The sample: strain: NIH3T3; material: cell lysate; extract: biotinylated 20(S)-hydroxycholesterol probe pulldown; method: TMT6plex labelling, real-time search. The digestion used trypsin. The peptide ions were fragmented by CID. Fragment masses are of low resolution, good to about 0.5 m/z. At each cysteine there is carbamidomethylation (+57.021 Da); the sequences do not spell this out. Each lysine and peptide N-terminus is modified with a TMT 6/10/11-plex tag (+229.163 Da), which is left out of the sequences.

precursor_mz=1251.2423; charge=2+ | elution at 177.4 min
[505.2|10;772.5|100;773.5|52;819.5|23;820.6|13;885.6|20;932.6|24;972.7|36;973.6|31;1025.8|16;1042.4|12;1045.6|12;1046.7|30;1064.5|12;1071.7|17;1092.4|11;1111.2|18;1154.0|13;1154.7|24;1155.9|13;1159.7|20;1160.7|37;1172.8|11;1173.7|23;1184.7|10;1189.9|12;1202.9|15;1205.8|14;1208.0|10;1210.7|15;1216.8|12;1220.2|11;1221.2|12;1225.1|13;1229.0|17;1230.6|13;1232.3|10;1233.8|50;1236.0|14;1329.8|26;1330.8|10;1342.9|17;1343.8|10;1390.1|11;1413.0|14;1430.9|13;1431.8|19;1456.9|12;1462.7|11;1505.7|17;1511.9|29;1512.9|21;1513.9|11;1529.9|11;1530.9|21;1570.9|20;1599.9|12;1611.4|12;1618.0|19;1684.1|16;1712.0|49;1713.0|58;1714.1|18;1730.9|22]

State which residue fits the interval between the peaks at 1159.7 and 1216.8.
That is a gap of 57.1, so it matches glycine (G) (residue mass 57.0).

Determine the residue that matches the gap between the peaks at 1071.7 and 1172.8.
A gap of 101.1 fits threonine (T), residue mass 101.0.

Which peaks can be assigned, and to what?
y2 at 505.2; y5 at 772.5; y6 at 885.6; y7 at 972.7; y8 at 1071.7; y9 at 1172.8; y11 at 1342.9; y12 at 1456.9; b6 at 819.5; b7 at 932.6; b8 at 1045.6; b9 at 1159.7; b10 at 1216.8; b11 at 1329.8; b12 at 1430.9; b13 at 1529.9; y9-H2O at 1154.7; b13-H2O at 1511.9; b14-NH3 at 1599.9; b15-H2O at 1712.0; b15-NH3 at 1713.0; y5 isotope at 773.5; b6 isotope at 820.6; b11 isotope at 1330.8; y11 isotope at 1343.8; b13-H2O isotope at 1512.9; b15-NH3 isotope at 1714.1

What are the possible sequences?
ALNAGYILNGLTVSIPGLEK (near certain)

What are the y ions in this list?
y2, y5, y6, y7, y8, y9, y11 and y12.

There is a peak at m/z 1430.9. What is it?
The m/z 1430.9 peak is b12, meaning the first 12 residues (ALNAGYILNGLT), charge 1+.